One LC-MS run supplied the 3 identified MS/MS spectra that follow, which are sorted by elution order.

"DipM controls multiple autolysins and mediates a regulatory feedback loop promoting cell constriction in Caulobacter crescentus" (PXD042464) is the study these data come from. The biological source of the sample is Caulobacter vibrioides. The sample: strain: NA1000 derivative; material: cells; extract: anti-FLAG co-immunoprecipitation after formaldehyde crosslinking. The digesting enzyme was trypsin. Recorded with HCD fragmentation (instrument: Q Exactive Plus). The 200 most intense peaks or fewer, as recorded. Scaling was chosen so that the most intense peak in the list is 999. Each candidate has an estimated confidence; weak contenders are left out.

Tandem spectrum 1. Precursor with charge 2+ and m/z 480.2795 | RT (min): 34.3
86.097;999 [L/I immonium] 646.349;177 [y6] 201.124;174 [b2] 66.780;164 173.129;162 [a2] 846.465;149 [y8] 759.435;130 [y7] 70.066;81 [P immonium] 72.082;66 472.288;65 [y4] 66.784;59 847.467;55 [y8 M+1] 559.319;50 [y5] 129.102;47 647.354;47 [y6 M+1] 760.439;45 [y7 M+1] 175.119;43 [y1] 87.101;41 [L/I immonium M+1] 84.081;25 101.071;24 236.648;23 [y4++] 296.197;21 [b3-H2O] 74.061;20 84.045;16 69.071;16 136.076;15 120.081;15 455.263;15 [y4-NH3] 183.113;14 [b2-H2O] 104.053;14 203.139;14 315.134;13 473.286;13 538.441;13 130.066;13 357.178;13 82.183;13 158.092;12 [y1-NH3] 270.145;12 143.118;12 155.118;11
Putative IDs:
- ISLSSPLSR: 99%
Modifications: none
Formula: C41H74N12O14

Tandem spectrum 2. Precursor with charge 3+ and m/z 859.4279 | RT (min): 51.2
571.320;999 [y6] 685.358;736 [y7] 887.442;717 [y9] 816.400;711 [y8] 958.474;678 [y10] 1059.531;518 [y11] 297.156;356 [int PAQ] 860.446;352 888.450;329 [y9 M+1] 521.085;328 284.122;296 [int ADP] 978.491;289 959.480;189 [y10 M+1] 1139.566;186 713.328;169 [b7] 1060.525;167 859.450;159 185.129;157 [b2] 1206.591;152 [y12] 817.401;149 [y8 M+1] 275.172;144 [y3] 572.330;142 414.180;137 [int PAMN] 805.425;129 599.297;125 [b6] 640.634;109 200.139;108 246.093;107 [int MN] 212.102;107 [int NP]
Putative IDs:
- LADPAMNPVKGEFFTAAMNPAQAGK: 90%
Modifications: none
Formula: C114H178N30O34S2

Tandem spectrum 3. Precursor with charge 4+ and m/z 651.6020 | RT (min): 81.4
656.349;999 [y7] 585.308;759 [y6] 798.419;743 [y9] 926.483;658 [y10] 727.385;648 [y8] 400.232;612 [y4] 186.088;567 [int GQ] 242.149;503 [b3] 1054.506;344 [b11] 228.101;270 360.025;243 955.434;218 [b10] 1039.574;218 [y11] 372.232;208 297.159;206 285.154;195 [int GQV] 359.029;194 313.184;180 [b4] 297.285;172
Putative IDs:
- AGIAPSDVDEVILGQVLQAAAGQGPAR: 90%
Modifications: none
Formula: C112H187N33O38